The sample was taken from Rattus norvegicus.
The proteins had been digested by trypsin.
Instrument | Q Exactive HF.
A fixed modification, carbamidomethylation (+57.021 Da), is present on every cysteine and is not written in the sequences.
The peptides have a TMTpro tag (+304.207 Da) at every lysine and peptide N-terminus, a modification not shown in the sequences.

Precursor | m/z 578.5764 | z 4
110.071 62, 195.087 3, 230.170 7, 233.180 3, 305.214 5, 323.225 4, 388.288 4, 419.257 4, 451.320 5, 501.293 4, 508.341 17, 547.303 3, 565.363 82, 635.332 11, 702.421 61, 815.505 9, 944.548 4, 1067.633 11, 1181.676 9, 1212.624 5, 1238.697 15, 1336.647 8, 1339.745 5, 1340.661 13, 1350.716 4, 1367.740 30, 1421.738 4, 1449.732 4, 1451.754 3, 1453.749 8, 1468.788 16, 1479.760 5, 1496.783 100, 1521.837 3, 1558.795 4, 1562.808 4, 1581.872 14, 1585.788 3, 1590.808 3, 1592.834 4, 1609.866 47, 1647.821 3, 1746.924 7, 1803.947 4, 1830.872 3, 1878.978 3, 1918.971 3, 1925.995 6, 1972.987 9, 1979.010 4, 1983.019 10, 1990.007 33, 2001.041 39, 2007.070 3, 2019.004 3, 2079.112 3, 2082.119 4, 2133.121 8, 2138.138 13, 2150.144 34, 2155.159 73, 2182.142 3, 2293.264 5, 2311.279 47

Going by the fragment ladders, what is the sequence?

Taking the precursor at m/z 578.5764 with its charge of 4+, we get a neutral mass of 2310.276 Da.

y series, C-terminal end first, starting from the mass of water plus a proton (19.018):
y1 451.320: +432.302 = K(+304.21)
y2 508.341: +57.021 = G
y3 565.363: +57.022 = G
y4 702.421: +137.058 = H
y5 815.505: +113.084 = L/I
y6 944.548: +129.043 = E
Remainder from the last y ion to MH+: 1366.74 = an open gap

b ladder (N-terminus first), start = proton (1.007):
b1 419.257: +418.250 = N with the terminal +304.21
b3 635.332: +216.075 = a gap that may be D + T, or E + S (this step gives no order)
b4 1067.633: +432.301 = K(+304.21)
b5 1181.676: +114.043 = N
b6 1238.697: +57.021 = G
b7 1367.740: +129.043 = E
b8 1496.783: +129.043 = E
b9 1609.866: +113.083 = L/I
b10 1746.924: +137.058 = H
b11 1803.947: +57.023 = G
From: last b ion; to: whole peptide (MH+ - H2O); difference: 489.33 = a gap that may be G + K(+304.21) (this step gives no order)

That gives N<216.075>KNGEELHGGK; these steps do not settle the rest. Each L may be isoleucine.

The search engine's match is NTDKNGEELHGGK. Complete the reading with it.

216.075 Da is TD, whose residues add up to 216.075.
Its calculated mass is 2310.275 Da, and the precursor gives 2310.276.

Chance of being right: 99%
Annotated peaks: imm. H 110.071; internal-HG 195.087; intact tag 305.214; b1 419.257; y1 451.320; y2 508.341; y3 565.363; b3 635.332; y4 702.421; y5 815.505; y6 944.548; b4 1067.633; b5 1181.676; b6 1238.697; a7 1339.745; b7-17 1350.716; b7 1367.740; a8 1468.788; b8-17 1479.760; b8 1496.783; a9 1581.872; b9-17 1592.834; b9 1609.866; b10 1746.924; b11 1803.947; prec 2311.279